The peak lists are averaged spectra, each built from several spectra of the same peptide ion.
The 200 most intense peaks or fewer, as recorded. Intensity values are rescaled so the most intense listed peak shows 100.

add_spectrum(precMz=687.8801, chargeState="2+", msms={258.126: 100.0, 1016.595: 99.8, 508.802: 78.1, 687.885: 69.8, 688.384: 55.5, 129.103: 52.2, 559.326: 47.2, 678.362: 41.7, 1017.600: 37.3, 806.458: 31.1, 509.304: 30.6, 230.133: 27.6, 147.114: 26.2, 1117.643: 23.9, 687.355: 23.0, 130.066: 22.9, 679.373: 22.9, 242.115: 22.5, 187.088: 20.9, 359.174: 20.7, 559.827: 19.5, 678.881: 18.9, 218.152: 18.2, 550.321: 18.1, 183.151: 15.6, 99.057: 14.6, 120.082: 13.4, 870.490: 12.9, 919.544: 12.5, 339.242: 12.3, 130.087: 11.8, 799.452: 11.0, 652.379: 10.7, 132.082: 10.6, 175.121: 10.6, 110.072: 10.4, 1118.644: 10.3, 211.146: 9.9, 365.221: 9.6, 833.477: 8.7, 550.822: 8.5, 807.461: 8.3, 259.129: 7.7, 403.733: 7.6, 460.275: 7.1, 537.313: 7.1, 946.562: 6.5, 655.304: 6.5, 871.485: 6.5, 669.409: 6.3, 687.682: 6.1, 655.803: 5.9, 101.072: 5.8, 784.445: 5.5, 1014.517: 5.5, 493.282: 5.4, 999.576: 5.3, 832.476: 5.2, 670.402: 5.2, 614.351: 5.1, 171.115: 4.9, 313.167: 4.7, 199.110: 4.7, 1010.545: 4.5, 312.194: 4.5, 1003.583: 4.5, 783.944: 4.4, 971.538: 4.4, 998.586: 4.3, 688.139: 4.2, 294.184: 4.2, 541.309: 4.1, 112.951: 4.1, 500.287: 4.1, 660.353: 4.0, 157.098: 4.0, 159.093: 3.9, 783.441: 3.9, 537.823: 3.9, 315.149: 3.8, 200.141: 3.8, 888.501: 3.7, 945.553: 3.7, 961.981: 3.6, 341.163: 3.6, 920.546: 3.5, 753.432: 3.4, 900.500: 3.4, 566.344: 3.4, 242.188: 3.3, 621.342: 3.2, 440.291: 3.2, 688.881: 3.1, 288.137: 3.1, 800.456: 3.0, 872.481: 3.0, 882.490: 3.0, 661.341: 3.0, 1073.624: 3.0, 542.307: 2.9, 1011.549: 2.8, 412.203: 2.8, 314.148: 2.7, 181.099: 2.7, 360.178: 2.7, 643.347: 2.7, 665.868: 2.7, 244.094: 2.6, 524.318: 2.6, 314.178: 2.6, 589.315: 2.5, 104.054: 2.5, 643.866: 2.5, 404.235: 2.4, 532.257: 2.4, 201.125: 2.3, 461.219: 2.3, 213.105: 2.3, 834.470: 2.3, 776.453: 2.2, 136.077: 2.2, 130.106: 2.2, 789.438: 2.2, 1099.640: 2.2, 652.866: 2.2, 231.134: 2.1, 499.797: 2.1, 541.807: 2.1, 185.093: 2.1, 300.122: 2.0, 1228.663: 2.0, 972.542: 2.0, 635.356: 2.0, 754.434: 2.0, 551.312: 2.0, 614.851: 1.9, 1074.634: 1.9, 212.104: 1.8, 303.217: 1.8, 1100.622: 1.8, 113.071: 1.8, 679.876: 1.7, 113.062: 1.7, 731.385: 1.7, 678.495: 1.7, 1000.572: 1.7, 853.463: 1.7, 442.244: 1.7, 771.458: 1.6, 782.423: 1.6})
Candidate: AWTPLKGQQFAK, probability 0.99
Modified residues: none
Matched intensity: 74%
Backbone bonds with an ion: 10 of 11
Organism: Escherichia coli
Peak assignments: 147.114 [y1], 218.152 [y2], 365.221 [y3], 493.282 [y4], 621.342 [y5], 678.362 [y6], 806.458 [y7], 403.733 [y7^2], 919.544 [y8], 460.275 [y8^2], 1016.595 [y9], 508.802 [y9^2], 1117.643 [y10], 559.326 [y10^2], 258.126 [b2], 359.174 [b3], 882.490 [b8], 1010.545 [b9], 1228.663 [b11], 129.103 [y1-H2O], 130.087 [y1-NH3], 200.141 [y2-H2O], 201.125 [y2-NH3], 661.341 [y6-NH3], 789.438 [y7-NH3], 999.576 [y9-NH3], 500.287 [y9-NH3^2], 1099.640 [y10-H2O], 1100.622 [y10-NH3], 550.321 [y10-H2O^2], 341.163 [b3-H2O], 230.133 [a2], 678.881 [p-H2O^2], 687.885 [p^2], 171.115 [internal TP-CO], 181.099 [internal TP-H2O], 183.151 [internal PL-CO], 199.110 [internal TP], 211.146 [internal PL], 242.188 [internal LK], 288.137 [internal WT], 294.184 [internal TPL-H2O], 312.194 [internal TPL], 314.148 [internal GQQ], 339.242 [internal PLK], 440.291 [internal TPLK], 442.244 [internal KGQQ], 461.219 [internal GQQF], 524.318 [internal PLKGQ], 652.379 [internal PLKGQQ], 101.072 [Imm-Q], 120.082 [Imm-F], 159.093 [Imm-W], 130.106 [y1-H2O isotope], 231.134 [a2 isotope], 259.129 [b2 isotope], 360.178 [b3 isotope], 404.235 [y7^2 isotope], 509.304 [y9^2 isotope], 550.822 [y10-H2O^2 isotope], 559.827 [y10^2 isotope], 679.373 [p-H2O^2 isotope], 679.876 [p-H2O^2 2nd isotope], 688.384 [p^2 isotope], 688.881 [p^2 2nd isotope], 807.461 [y7 isotope], 920.546 [y8 isotope], 1000.572 [y9-NH3 isotope], 1011.549 [b9 isotope], 1017.600 [y9 isotope], 1118.644 [y10 isotope]

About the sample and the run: The material is from Escherichia coli. Fragmented by HCD.